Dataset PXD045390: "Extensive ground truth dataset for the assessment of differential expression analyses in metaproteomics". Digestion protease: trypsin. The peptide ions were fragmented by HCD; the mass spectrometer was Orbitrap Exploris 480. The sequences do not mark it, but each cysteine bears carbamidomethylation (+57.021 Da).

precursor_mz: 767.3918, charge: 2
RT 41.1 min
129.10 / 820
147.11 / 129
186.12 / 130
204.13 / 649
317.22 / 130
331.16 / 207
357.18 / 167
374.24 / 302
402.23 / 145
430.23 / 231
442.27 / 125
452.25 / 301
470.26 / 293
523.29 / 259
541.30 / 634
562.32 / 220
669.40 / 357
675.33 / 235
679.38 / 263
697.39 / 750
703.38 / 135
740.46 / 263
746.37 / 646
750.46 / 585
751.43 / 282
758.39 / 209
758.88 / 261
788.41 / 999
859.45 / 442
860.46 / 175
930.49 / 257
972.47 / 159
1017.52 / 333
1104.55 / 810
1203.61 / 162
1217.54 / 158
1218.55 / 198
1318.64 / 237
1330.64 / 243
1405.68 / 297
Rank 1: KSDVSSAAPESTGIGK
Probability: 99%
Modified residues: none | Theoretical neutral mass: 1532.7682 Da | Error: +0.5 ppm | Matched intensity: 63% | Measured neutral mass: 1532.769 Da
Interpreted peaks:
* 147.11 = y1
* 204.13 = y2
* 317.22 = y3
* 374.24 = y4
* 562.32 = y6
* 788.41 = y8
* 859.45 = y9
* 930.49 = y10
* 1017.52 = y11
* 1104.55 = y12
* 1203.61 = y13
* 1318.64 = y14
* 1405.68 = y15
* 331.16 = b3
* 430.23 = b4
* 675.33 = b7
* 746.37 = b8
* 972.47 = b10
* 1330.64 = b14
* 129.10 = y1-H2O
* 186.12 = y2-H2O
* 402.23 = a4
* 758.39 = precursor-H2O++
* 758.88 = precursor-NH3++